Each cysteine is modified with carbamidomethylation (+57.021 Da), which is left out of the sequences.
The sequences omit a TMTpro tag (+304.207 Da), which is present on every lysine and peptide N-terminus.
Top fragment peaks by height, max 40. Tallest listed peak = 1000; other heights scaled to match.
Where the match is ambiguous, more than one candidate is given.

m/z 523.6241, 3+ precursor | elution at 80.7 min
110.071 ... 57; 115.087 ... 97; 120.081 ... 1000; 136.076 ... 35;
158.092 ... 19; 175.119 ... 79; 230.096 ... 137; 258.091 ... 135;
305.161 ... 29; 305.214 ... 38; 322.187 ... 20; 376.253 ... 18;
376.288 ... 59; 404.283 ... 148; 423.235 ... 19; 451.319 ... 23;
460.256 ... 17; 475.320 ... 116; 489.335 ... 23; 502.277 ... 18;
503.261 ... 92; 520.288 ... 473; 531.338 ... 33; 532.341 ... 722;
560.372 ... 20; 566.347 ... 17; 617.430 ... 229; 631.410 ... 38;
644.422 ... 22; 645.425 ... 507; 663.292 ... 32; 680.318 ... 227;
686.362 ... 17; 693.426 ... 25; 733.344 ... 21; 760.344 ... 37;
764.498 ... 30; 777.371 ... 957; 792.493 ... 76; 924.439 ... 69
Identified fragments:
y1	175.12
y2	322.19
y3	423.24
y4	520.29
y5	680.32
y6	777.37
y7	924.44
b1	404.28
b2	475.32
b3	532.34
b4	645.43
b5	792.49
y1-NH3	158.09
y2-NH3	305.16
y4-H2O	502.28
y4-NH3	503.26
y5-NH3	663.29
y6-NH3	760.34
a1	376.29
a4	617.43
a5	764.50
PC-CO internal	230.10
PC internal	258.09
Imm-F	120.08
whole tag	305.21
Top hit: VAGIFPCPTFR
Confidence in the match: 99%
Also possible: nothing close
Monoisotopic mass: 1567.8506 Da
Share of listed intensity explained: 92%
Backbone bonds with an ion: 10 of 10
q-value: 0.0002
From protein: CLPTM1 regulator of GABA type A receptor forward trafficking (Clptm1, A0ABK0M049)
Position in protein: 468-478
Taxon: Rattus norvegicus
Observed mass: 1567.850 Da

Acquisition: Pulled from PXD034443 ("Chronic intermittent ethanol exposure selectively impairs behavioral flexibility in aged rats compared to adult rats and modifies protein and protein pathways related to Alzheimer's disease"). The sample is from Rattus norvegicus. Recorded for this sample: material: hippocampus; time: aged (70 weeks old at start); tmt mix: ethanol gavage and water gavage rats; fraction: 20. Protease used: trypsin. The measurements were made on Q Exactive HF.